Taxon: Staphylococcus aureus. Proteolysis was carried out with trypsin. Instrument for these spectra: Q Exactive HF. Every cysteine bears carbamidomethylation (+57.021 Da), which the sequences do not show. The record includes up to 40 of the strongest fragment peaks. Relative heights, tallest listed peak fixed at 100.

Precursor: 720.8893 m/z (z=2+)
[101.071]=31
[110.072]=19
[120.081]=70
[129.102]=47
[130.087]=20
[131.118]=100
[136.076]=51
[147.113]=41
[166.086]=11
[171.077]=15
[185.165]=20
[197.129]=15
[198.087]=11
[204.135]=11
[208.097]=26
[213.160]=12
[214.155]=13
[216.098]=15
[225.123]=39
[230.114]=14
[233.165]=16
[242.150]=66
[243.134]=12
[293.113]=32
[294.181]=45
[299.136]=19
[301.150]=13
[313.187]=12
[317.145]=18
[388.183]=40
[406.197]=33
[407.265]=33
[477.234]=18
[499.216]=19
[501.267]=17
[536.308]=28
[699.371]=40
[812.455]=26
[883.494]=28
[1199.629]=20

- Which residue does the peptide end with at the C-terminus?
  Lysine, symbol K.

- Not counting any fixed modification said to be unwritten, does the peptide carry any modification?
  No, none to report.

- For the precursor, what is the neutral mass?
  The calculation (m/z − 1.00728) × 2 returns 1439.764 Da.

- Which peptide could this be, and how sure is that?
  IQSTQALYELFK
Match confidence: 0.99

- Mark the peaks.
  101.071: imm. Q
120.081: imm. F
129.102: y1-H2O
130.087: y1-NH3
136.076: imm. Y
147.113: y1
198.087: int. QS-H2O
214.155: a2
216.098: int. QS
225.123: b2-NH3
230.114: int. TQ
242.150: b2
243.134: int. EL
293.113: int. YE
294.181: y2
299.136: int. QST-H2O
301.150: int. TQA
313.187: int. QAL
317.145: int. QST
388.183: int. STQA
406.197: int. LYE
407.265: y3
477.234: int. ALYE
536.308: y4
699.371: y5
812.455: y6
883.494: y7
1199.629: y10

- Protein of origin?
  Epimerase family protein SAV0769 (SAV0769, Q99VK8), residues 89 to 100.

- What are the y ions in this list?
  y1, y2, y3, y4, y5, y6, y7 and y10.

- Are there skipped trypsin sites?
  No site was missed.